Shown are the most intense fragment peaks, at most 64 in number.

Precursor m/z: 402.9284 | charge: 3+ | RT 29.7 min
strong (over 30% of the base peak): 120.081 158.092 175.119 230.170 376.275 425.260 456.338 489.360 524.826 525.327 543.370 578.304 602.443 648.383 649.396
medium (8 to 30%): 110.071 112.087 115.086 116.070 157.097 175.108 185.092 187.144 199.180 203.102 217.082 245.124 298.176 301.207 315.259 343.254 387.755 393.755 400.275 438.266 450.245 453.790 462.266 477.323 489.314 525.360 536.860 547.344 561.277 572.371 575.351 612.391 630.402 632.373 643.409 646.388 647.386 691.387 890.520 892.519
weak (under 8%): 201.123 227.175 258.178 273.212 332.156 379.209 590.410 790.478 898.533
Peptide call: [TMT6plex]-AVFAGRK[TMT6plex] (secure, 98%)
Modified residues: a TMT 6/10/11-plex tag on the N-terminus and a TMT 6/10/11-plex tag on K7
Elemental formula: C50[13C]8H97N13[15N]2O12
Monoisotopic mass: 1205.7650 Da
Mass error: -1.4 ppm
Source protein: Beta-enolase (Eno3, P21550)
Location: 421-427
Organism: Mus musculus
Neutral mass: 1205.763 Da
Order not fixed by the main ion series: A4-R6
Identified fragments: Imm-R-NH3 112.09; Imm-F 120.08; cleaved tag 230.17; y2-NH3++ 258.18; a1 273.21; b1 301.21; y1 376.28; b2 400.28; y6++ 453.79; b3 547.34; y3-NH3 572.37; y4-NH3 643.41; y5-NH3 790.48

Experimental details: Species: Mus musculus. The sample: strain: C57BL/6N; sex: male and female mixed in TMT set. Digestion of the proteins employed trypsin. Peptides were fragmented with HCD and the spectra were recorded on Orbitrap Exploris 240.